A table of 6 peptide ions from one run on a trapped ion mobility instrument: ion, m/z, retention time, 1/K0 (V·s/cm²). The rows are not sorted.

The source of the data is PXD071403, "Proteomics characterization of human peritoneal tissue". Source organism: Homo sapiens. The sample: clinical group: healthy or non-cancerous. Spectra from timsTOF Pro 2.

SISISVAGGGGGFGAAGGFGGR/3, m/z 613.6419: 28.2 min, 1/K0 0.942
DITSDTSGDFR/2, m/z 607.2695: 15.5 min, 1/K0 0.865
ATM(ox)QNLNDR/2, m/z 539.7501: 4.9 min, 1/K0 0.815
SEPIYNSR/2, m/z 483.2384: 7.9 min, 1/K0 0.793
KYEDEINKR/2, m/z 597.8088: 5.9 min, 1/K0 0.887
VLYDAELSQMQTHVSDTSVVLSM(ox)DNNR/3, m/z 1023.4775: 29.7 min, 1/K0 1.030